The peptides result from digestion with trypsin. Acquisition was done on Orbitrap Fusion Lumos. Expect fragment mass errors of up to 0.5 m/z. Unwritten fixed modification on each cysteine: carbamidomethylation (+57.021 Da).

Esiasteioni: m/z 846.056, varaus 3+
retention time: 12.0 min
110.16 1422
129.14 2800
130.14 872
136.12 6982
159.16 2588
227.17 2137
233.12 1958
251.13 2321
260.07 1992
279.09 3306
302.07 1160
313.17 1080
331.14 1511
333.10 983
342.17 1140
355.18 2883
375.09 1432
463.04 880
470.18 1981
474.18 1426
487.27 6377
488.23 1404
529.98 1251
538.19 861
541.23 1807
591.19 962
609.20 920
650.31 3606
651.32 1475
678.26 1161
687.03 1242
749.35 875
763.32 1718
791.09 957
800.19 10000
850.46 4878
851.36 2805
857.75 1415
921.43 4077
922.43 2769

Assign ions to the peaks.
110.16 imm(H)
136.12 imm(Y)
159.16 imm(W)
251.13 a2
279.09 b2
463.04 b4-H2O
470.18 y5-NH3
487.27 y5
488.23 y5 13C
529.98 y10^2
538.19 b5
609.20 a6
650.31 y6
651.32 y6 13C
687.03 y12^2
763.32 y7
800.19 y14^2
850.46 y8
851.36 y8 13C
857.75 y15^2
921.43 y9
922.43 y9 13C

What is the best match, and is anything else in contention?
YDSDGVWDPEKWHASLYPASGR
Match probability: 99%
Competing matches: none close

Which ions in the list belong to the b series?
b2 and b5.

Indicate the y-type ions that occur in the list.
y5, y6, y7, y8, y9, y10, y12, y14 and y15.